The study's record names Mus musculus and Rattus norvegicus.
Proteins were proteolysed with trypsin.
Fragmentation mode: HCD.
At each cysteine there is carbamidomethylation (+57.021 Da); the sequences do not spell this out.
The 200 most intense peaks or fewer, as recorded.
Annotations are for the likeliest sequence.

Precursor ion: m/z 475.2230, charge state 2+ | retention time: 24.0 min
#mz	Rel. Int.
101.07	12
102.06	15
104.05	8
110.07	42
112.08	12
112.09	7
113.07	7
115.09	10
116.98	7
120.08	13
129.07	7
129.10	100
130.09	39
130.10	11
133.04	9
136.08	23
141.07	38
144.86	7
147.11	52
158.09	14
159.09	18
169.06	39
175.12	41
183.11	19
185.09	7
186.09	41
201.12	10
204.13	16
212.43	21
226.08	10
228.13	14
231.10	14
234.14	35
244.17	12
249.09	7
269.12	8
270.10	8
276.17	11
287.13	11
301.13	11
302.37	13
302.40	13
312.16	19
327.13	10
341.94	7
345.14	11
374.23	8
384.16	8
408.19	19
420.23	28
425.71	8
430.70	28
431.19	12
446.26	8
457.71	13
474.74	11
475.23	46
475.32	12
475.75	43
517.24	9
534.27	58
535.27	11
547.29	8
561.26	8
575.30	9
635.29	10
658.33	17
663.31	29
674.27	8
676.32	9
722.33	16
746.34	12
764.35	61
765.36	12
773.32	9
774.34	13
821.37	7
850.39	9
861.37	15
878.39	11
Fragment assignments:
y1 147.11
y2 234.14
y3 420.23
y4 534.27
y5 663.31
y6 764.35
y7 878.39
b2 186.09
b3 287.13
y1-18 129.10
y1-17 130.09
y4-17 517.24
y6-18 746.34
y7-17 861.37
y7-18^2 430.70
y7-17^2 431.19
b2-17 169.06
b3-18 269.12
b3-17 270.10
a2 158.09
int. TE 231.10
int. NW 301.13
int. NTE-18 327.13
int. NTE 345.14
immonium E 102.06
immonium W 159.09
y1-18 M+1 130.10
y4 M+1 535.27
y6 M+1 765.36
Leading candidate: ANTENWSK, high
Mods: none | Calculated mass: 948.4301 Da | Precursor error: +1.4 ppm | Intensity explained: 50%